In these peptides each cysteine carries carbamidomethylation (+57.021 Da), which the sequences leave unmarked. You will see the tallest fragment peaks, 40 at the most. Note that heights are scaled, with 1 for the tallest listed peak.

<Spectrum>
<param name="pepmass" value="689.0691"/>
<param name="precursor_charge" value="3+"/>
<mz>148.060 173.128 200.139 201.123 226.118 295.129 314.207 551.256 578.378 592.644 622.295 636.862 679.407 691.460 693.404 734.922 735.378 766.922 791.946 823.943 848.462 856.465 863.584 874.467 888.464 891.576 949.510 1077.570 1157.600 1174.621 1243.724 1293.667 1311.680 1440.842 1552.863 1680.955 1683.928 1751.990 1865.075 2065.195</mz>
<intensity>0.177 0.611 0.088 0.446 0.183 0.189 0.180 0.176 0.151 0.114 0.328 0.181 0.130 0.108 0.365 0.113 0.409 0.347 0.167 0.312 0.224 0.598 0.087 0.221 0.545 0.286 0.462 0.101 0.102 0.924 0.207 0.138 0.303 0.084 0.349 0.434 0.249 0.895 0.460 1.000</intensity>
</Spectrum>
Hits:
- SLIAKKIHPQTIIAGW[+3.9949]RE [85%]
- another sequence or form [15%]
Modified residues: oxidation to kynurenine on W16
Chemical formula: C94H157N27O25
Precursor error: +0.5 ppm
Explained intensity: 67%
Bonds covered: 13 of 17
From protein: T-complex protein 1 subunit beta (CCT2, P78371)
Precursor neutral mass: 2064.185 Da
Stretches of unproven order: S1-L2, K6-I7, G15-R17
Peak labels:
- 148.06: y1
- 173.13: a2
- 200.14: internal AK
- 201.12: b2
- 226.12: internal PQ
- 314.21: b3
- 551.26: y4
- 622.30: y5
- 735.38: y6
- 848.46: y7
- 863.58: a8
- 891.58: b8
- 949.51: y8
- 1077.57: y9
- 1157.60: y10-NH3
- 1174.62: y10
- 1293.67: y11-H2O
- 1311.68: y11
- 1552.86: y13
- 1680.96: y14
- 1751.99: y15
- 1865.08: y16
- 2065.20: precursor

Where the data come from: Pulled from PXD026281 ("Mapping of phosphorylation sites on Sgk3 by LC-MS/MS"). Taxonomy: Homo sapiens. Sample details: strain: HEK 293T cells (expression host); material: purified recombinant Sgk3 protein; extract: GluC digest. Proteins were proteolysed with Glu-C. What were the spectra measured on? Q Exactive. Fragments with a clear isotope pattern were recalculated as singly charged ions.